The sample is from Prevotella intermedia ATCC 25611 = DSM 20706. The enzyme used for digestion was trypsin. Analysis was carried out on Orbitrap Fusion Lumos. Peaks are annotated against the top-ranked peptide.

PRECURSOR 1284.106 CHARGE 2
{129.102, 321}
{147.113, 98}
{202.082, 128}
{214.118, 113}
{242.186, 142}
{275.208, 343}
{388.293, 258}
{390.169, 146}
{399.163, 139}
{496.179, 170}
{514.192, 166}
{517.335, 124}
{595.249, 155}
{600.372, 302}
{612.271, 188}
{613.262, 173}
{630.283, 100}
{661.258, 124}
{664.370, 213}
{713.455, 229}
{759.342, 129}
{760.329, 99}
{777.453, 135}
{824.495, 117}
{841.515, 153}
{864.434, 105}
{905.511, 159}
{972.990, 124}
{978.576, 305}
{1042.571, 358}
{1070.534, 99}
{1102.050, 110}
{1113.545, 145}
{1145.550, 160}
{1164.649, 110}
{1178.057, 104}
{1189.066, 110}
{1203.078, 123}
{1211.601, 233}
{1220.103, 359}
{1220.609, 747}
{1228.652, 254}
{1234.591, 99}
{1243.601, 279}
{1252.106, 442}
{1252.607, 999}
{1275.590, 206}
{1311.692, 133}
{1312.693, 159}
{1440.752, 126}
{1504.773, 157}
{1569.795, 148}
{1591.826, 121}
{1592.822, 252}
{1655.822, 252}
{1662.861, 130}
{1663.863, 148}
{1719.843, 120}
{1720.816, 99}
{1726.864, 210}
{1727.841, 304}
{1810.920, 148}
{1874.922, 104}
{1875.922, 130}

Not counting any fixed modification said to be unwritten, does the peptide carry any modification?
Yes. The peptide carries the following: oxidation on M14 and oxidation on M19.

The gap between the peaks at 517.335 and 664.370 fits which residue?
Gap of 147.035 observed, consistent with residue mass 147.035 for methionine (M) with oxidation.

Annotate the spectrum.
1252.61 is precursor-CH4SO²⁺ iso1; 1252.11 is precursor-CH4SO²⁺; 1042.57 is y8; 275.21 is y2; 129.10 is y1-H2O; 978.58 is y8-CH4SO; 600.37 is y5-CH4SO; 388.29 is y3; 1228.65 is y9; 1655.82 is y13-CH4SO; 713.46 is y6-CH4SO; 664.37 is y5; 1726.86 is y14-CH4SO; 1275.59 is precursor-NH3²⁺; 612.27 is b8-H2O; 613.26 is b8-NH3; 1312.69 is y10-CH4SO iso1; 905.51 is y7; 841.52 is y7-CH4SO; 390.17 is int. IM[Oxidation]E; 777.45 is y6; 1311.69 is y10-CH4SO; 759.34 is b9-H2O; 202.08 is int. SGG; 517.34 is y4; 214.12 is b2; 1164.65 is y9-CH4SO; 630.28 is b8; 760.33 is b9-NH3; 147.11 is y1

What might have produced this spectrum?
VNSGGGSAFASEQM[Oxidation]WHQIM[Oxidation]ELKK
Confidence in the match: 0.99

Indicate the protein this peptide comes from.
Signal peptide peptidase SppA (sppA, A0AAJ3RRQ2), residues 352 to 374 (shared; other genes: 2).